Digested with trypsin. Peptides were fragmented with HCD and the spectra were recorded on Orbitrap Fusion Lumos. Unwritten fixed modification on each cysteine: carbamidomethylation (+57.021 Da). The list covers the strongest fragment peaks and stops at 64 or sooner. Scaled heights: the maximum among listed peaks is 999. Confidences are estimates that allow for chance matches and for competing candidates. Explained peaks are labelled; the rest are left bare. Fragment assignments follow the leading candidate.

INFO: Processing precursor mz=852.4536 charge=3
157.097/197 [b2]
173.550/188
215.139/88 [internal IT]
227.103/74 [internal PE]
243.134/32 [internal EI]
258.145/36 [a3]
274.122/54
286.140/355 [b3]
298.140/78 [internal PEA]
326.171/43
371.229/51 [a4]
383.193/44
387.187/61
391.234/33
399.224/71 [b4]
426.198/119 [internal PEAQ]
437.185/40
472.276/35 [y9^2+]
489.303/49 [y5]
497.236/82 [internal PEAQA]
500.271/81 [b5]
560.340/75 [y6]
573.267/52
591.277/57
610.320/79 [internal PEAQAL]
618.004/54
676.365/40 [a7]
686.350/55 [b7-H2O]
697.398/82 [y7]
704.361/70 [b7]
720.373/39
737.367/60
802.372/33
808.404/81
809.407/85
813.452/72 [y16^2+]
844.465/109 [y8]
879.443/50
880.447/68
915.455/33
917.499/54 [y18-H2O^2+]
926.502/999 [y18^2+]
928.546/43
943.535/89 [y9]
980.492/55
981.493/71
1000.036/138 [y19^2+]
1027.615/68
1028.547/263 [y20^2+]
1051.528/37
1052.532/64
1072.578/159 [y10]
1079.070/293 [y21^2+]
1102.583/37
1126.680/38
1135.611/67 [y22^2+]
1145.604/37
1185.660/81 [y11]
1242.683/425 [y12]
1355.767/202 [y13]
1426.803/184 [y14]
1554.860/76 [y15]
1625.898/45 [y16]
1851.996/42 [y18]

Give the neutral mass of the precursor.
Mass (neutral) 2554.339 Da, computed as (m/z − 1.00728) × 3.

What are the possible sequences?
#1 GVEITGFPEAQALGLQ(deam)VFHAGTALK (prob. 0.99)

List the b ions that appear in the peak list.
b2, b3, b4, b5 and b7.

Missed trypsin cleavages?
Count: 0.

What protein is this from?
Trifunctional purine biosynthetic protein adenosine-3 (Gart, Q64737), residues 351 to 375.

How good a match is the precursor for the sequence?
Calculation gives m/z 852.4550, hence an error of -1.6 ppm.